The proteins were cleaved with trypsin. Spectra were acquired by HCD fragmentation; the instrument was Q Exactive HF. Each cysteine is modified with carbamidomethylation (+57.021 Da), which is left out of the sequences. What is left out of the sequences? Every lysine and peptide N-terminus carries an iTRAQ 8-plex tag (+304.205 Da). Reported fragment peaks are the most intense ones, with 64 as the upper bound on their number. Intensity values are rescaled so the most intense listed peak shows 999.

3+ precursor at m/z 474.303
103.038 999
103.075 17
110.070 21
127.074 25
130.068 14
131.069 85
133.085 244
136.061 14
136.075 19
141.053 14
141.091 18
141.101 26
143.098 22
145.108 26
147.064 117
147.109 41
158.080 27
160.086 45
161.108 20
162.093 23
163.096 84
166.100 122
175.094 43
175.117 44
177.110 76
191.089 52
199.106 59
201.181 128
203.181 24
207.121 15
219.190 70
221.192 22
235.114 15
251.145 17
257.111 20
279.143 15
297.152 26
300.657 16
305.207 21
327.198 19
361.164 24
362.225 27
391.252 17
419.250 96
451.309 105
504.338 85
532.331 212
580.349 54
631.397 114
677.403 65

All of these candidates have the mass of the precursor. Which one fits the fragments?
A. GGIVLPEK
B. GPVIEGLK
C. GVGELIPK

Candidate A.

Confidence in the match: very strong
Interpreted peaks: 305.207: tag ion, 362.225: b_1, 391.252: a_2, 419.250: b_2, 451.309: y_1, 504.338: a_3, 532.331: b_3, 580.349: y_2, 631.397: b_4, 677.403: y_3